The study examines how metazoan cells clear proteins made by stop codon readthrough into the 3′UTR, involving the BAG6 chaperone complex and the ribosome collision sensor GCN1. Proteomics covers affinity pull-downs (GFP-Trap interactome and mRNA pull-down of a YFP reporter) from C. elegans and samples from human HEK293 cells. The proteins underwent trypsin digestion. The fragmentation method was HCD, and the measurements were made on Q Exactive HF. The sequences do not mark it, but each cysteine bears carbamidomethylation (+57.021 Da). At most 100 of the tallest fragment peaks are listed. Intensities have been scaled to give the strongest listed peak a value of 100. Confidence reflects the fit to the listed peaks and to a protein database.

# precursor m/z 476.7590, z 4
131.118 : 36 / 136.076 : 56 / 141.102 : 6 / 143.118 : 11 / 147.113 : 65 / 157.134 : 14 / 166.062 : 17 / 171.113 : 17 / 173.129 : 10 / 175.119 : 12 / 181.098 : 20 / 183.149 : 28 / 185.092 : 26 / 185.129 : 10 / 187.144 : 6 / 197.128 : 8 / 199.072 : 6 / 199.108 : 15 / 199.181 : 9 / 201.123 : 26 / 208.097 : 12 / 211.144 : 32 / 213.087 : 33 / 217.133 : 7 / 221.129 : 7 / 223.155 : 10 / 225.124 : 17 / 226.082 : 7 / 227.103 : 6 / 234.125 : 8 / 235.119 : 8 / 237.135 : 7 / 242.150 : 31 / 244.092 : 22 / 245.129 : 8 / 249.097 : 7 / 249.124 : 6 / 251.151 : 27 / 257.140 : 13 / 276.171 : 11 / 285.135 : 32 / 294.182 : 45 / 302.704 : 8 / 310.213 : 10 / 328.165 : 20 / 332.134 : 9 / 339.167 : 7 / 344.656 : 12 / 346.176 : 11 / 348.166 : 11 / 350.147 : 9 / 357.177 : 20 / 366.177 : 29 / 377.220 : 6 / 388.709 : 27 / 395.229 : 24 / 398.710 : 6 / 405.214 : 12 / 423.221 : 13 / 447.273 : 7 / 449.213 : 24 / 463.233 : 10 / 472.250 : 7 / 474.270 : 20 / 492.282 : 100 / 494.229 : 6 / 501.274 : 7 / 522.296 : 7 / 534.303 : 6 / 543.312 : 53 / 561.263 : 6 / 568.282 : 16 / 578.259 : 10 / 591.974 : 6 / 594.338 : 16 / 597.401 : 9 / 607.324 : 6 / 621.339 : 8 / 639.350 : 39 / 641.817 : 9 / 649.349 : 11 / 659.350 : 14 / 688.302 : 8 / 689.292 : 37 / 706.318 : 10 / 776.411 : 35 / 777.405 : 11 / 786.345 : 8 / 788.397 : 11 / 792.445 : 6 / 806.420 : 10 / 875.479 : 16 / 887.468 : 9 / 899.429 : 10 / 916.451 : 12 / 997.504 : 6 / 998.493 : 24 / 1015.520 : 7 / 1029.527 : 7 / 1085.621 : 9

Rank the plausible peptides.
LQDIHPDPLVHFPTFK (secure, 99%)

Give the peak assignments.
492.282 is y4; 147.113 is y1; 543.312 is y9 2+; 294.182 is y2; 639.350 is y5; 776.411 is y6; 242.150 is b2; 366.177 is int DIH; 388.709 is y6 2+; 395.229 is y3; 357.177 is b3; 474.270 is y4-H2O; 328.165 is int FPT-H2O; 225.124 is b2-NH3; 594.338 is int PLVHF; 875.479 is y7; 659.350 is int PDPLVH; 423.221 is int PDPL; 916.451 is b8; 276.171 is y2-H2O; 346.176 is int FPT; 649.349 is y11 2+; 899.429 is b8-NH3; 310.213 is int PLV; 463.233 is int DIHP; 1085.621 is y9; 350.147 is int HPD; 621.339 is y5-H2O; 472.250 is p-H2O 4+; 1029.527 is b9; 522.296 is int PDPLV; 447.273 is int PLVH; 339.167 is b3-H2O; 607.324 is b5; 377.220 is y3-H2O; 534.303 is y9-H2O 2+

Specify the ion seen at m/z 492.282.
m/z 492.282 is due to y4, that is, the last 4 residues (PTFK), charge 1+.

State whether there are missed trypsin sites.
There are none.

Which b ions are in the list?
b2, b3, b5, b8 and b9.

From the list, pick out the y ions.
y1, y2, y3, y4, y5, y6, y7, y9 and y11.